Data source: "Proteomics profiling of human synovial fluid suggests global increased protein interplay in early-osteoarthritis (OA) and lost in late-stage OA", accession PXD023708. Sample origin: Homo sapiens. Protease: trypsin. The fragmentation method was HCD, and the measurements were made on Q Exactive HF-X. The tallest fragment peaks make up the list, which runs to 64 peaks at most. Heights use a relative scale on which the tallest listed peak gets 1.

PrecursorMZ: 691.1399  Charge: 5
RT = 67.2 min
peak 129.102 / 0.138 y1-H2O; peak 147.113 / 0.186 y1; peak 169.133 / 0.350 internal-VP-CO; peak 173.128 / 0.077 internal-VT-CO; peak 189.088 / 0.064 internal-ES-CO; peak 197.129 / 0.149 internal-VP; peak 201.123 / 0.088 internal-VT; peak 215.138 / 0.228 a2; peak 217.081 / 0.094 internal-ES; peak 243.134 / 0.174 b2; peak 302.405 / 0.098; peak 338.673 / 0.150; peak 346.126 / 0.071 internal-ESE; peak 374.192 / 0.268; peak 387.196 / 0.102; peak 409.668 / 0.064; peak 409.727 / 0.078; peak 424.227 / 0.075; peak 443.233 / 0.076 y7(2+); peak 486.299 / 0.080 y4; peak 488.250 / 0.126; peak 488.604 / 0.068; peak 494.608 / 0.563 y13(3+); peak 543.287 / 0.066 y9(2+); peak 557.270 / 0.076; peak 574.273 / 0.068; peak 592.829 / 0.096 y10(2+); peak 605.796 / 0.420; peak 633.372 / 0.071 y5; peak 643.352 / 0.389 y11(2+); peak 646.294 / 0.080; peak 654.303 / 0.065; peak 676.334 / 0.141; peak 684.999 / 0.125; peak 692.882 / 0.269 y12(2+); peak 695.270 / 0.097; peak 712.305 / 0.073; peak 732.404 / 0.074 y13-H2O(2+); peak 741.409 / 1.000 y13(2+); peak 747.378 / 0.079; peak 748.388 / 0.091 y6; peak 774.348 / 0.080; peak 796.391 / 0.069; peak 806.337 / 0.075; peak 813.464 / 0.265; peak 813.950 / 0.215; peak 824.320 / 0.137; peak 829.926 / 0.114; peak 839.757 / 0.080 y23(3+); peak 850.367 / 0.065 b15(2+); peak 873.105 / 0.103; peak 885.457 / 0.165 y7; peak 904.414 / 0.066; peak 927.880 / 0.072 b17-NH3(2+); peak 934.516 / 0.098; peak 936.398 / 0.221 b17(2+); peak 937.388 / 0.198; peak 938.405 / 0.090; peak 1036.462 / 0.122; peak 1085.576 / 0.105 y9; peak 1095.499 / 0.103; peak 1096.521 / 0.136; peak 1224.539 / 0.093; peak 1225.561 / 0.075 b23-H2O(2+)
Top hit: LESEETM(ox)VLEAHDAQGDVPVTVTVHDFPGK(cam)K (confidence 40%)
Precursor neutral mass: 3450.663 Da